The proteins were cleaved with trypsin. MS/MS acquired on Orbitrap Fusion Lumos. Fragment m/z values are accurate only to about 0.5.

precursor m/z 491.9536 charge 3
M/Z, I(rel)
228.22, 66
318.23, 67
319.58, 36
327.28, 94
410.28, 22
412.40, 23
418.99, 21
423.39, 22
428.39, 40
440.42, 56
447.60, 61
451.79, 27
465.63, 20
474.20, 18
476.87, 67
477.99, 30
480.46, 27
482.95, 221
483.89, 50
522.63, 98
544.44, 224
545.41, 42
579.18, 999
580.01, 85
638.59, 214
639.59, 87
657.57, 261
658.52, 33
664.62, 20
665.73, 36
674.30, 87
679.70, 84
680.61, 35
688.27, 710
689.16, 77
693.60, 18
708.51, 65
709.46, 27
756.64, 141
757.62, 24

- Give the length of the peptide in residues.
  The peptide is 12 residues long.

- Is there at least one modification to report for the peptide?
  Yes. Modification list: dioxidation on W2.

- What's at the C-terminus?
  Lysine, K.

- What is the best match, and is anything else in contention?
  VW(diox)INYKPLPLAK (0.90)

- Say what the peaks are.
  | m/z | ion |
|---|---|
| 428.39 | y4 |
| 638.59 | y6 |
| 522.63 | y9++ |
| 579.18 | y10++ |
| 688.27 | y11++ |
| 318.23 | b2 |
| 708.51 | b5 |
| 418.99 | b6++ |
| 664.62 | b11++ |
| 639.59 | y6 13C |
| 709.46 | b5 13C |